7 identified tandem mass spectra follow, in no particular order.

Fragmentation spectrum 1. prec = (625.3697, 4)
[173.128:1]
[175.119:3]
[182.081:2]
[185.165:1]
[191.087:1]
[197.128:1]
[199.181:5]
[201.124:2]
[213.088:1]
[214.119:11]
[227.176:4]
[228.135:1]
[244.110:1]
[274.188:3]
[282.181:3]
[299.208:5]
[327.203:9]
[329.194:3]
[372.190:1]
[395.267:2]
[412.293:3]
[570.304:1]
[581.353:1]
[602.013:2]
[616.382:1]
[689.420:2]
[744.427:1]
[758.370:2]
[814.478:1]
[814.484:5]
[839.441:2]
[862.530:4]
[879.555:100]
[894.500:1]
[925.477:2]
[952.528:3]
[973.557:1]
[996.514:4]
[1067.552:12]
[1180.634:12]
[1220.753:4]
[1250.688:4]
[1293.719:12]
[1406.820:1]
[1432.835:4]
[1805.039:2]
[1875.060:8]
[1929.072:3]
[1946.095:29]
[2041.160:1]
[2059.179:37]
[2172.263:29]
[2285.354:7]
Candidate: GGVILIAATNRPDILDPALLRPGR - 0.99
Fragment ions: 879.56 = y8; 2059.18 = y19; 2172.26 = y20; 1946.10 = y18; 214.12 = b3; 327.20 = b4; 1875.06 = y17; 2285.35 = y21; 299.21 = a4; 199.18 = IL-CO internal; 814.48 = y23+++; 1220.75 = y11; 862.53 = y8-NH3; 1432.84 = y13; 227.18 = IL internal; 1929.07 = y18-NH3; 329.19 = y3; 175.12 = y1; 282.18 = PAL internal; 395.27 = PALL internal; 602.01 = y16+++; 973.56 = y18++; 2041.16 = y19-H2O; 581.35 = y5-NH3; 894.50 = b18++; 744.43 = b15-NH3++; 213.09 = PD internal

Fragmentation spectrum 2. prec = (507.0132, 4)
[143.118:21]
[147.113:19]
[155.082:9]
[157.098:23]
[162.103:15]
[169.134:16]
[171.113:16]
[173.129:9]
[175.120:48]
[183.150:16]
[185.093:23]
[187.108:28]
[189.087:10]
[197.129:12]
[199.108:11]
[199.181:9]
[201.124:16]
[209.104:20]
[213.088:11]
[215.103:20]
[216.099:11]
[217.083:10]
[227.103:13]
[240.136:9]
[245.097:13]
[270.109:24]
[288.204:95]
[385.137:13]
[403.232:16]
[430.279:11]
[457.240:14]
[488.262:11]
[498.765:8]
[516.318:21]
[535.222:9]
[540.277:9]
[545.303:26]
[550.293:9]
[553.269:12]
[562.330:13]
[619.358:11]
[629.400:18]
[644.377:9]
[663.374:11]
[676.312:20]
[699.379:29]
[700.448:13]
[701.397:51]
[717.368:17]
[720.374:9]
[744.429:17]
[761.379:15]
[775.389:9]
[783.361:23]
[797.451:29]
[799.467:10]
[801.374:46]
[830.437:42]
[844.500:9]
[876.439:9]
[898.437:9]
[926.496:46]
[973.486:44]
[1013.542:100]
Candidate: HAPSLLAFTNPTVNSYHR - 0.90
Fragment ions: 175.12 = y1; 973.49 = y8; 676.31 = y5; 209.10 = b2; 488.26 = b5-H2O; 619.36 = b6; 775.39 = y6; 876.44 = y7

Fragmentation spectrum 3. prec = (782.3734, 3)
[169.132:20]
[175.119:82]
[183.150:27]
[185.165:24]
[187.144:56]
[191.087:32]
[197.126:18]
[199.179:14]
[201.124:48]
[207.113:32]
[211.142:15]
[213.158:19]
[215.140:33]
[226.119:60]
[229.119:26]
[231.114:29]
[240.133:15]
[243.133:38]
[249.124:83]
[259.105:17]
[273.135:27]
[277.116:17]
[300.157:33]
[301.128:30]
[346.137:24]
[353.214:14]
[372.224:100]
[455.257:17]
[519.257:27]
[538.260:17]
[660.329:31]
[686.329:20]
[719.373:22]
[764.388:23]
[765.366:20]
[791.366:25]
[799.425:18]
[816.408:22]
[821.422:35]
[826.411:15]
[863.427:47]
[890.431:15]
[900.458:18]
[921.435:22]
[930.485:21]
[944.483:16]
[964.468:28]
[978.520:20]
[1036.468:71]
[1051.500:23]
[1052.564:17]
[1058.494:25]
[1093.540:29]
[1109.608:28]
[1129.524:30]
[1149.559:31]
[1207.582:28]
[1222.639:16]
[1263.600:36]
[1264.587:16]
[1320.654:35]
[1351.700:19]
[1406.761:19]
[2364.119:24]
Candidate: EFSFVTLHDAFSTGSSIM(ox)PQK - 0.90
Fragment ions: 372.22 = y3; 249.12 = a2; 863.43 = y8; 1129.52 = b10-H2O; 964.47 = y9; 519.26 = y4; 1058.49 = b9-H2O; 346.14 = b3-H2O; 1051.50 = y10; 719.37 = y6; 799.43 = y8-CH4SO; 259.11 = b2-H2O; 455.26 = y4-CH4SO; 277.12 = b2

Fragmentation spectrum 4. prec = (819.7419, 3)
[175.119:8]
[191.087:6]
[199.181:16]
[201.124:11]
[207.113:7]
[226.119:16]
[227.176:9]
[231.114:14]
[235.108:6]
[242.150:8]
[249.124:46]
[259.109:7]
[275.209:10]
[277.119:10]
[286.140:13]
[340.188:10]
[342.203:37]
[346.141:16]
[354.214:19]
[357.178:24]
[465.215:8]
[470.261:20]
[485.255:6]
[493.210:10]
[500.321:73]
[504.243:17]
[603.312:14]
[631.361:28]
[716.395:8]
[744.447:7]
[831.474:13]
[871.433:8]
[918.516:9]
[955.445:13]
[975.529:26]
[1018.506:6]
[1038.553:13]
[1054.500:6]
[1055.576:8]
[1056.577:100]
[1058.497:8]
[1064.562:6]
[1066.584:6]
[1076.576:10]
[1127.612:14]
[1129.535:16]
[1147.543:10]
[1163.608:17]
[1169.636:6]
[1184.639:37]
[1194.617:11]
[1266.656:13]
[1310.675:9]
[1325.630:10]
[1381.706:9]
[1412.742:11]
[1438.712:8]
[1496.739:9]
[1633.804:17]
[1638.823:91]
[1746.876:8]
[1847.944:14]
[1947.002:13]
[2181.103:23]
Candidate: EFSFVTLHDAFSTGSSIMPQKK - 0.99
Fragment ions: 500.32 = y4; 249.12 = a2; 631.36 = y5; 975.53 = y9; 2181.10 = y20; 354.21 = PQK internal; 1163.61 = y11; 1633.80 = y15; 1129.54 = b10-H2O; 346.14 = b3-H2O; 226.12 = PQ internal; 1847.94 = y17; 1947.00 = y18; 831.47 = y7; 201.12 = VT internal; 277.12 = b2; 1147.54 = b10; 1076.58 = y10; 275.21 = y2; 493.21 = b4-H2O; 918.52 = y8; 1496.74 = y14; 1310.68 = y12; 1381.71 = y13; 1058.50 = b9-H2O; 1746.88 = y16; 242.15 = y4-NH3++; 207.11 = FS-CO internal; 744.45 = y6; 259.11 = b2-H2O; 485.26 = MPQK internal; 235.11 = FS internal

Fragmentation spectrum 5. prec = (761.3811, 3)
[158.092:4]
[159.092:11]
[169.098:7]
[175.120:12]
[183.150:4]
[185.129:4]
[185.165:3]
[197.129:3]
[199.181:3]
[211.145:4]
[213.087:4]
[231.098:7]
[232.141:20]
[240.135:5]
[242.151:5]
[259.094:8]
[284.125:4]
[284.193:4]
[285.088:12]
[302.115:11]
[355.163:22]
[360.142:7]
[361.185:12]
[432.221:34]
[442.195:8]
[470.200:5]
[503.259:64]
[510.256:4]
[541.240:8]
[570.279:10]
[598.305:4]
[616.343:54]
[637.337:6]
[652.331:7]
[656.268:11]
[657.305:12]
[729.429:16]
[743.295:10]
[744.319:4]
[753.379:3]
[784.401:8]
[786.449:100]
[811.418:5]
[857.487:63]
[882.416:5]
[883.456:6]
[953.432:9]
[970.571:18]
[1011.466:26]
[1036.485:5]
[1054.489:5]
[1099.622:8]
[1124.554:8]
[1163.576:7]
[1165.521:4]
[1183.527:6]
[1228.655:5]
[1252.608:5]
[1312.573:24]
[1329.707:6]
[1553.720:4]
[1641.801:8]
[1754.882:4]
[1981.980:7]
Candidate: WDPAADSPLTEELAGLLAAEGR - 0.99
Fragment ions: 786.45 = y8; 503.26 = y5; 857.49 = y9; 616.34 = y6; 432.22 = y4; 1312.57 = b12; 355.16 = DPAA internal; 232.14 = y2; 970.57 = y10; 729.43 = y7; 175.12 = y1; 361.19 = y3; 159.09 = imm. W; 302.12 = b2; 656.27 = b6; 743.30 = b7; 570.28 = PLTEE internal; 953.43 = b9; 259.09 = EE internal; 1099.62 = y11; 442.20 = PAADS internal; 541.24 = b5; 360.14 = TEE internal; 169.10 = PA internal; 231.10 = TE internal; 1183.53 = b11; 1329.71 = y13; 1054.49 = b10; 1036.49 = b10-H2O; 242.15 = LAG internal; 470.20 = b4; 1228.66 = y12; 240.14 = PAA internal; 158.09 = y1-NH3; 213.09 = DP internal; 1553.72 = b15; 183.15 = PL-CO internal; 185.13 = LA internal; 211.15 = PL internal; 284.13 = DPA internal; 1165.52 = b11-H2O

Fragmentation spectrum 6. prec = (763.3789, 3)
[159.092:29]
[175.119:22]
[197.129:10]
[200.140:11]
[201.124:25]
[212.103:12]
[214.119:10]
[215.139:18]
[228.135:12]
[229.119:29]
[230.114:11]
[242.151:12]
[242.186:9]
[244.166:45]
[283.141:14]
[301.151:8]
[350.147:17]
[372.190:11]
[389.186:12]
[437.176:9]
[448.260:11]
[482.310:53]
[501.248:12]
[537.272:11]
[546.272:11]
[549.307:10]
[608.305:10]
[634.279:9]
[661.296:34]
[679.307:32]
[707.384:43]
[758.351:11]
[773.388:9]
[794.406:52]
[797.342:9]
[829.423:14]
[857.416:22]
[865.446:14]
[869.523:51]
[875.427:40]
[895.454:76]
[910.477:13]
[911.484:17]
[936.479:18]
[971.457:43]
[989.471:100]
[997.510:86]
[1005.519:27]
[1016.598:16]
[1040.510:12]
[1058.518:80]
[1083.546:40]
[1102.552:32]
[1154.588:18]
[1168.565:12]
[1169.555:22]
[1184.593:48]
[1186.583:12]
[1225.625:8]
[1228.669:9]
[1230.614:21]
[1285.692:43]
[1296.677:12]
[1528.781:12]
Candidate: ELSPHDPVNIQYTSGTTGFPK - 0.99
Fragment ions: 989.47 = b9; 1058.52 = y10; 895.45 = y9; 794.41 = y8; 244.17 = y2; 971.46 = b9-H2O; 875.43 = b8; 661.30 = b6-H2O; 1102.55 = b10; 679.31 = b6; 201.12 = LS internal; 857.42 = b8-H2O; 1169.56 = y11-NH3; 1230.61 = b11; 215.14 = a2; 350.15 = PHD internal; 242.15 = IQ internal; 228.14 = NI internal; 1186.58 = y11; 1168.57 = y11-H2O; 1040.51 = y10-H2O; 758.35 = b7-H2O; 200.14 = NI-CO internal; 448.26 = y4; 546.27 = b5-H2O; 549.31 = y5; 214.12 = VN internal; 197.13 = PV internal; 437.18 = SPHD internal

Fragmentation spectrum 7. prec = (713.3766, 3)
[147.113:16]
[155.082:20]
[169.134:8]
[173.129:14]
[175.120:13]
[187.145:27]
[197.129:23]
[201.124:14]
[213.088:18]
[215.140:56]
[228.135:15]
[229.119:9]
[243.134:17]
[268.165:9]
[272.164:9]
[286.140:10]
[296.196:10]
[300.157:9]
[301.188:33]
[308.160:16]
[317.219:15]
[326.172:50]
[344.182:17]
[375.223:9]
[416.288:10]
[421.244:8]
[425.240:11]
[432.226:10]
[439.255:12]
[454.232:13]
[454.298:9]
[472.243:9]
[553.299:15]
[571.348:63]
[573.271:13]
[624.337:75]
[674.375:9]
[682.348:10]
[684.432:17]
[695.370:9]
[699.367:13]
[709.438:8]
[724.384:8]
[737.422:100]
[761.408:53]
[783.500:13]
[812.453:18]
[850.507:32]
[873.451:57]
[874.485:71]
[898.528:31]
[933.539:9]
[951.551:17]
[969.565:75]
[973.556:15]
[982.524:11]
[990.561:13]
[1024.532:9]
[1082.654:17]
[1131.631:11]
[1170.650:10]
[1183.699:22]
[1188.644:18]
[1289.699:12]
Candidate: TGLAEINLPDLQPGSSIMPGK - 0.90
Fragment ions: 873.45 = y9; 301.19 = y3; 812.45 = b8; 308.16 = y6-NH3++; 147.11 = y1; 454.23 = b5-H2O; 699.37 = b7; 432.23 = y4; 682.35 = b7-NH3; 1024.53 = b10; 472.24 = b5; 272.16 = b3

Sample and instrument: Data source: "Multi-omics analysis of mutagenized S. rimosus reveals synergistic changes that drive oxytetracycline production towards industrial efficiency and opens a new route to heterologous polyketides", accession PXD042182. Organism of origin: Streptomyces rimosus subsp. rimosus. The protease here was trypsin. Data were collected on Q Exactive HF. Note that fragments of known charge are reported as if singly charged.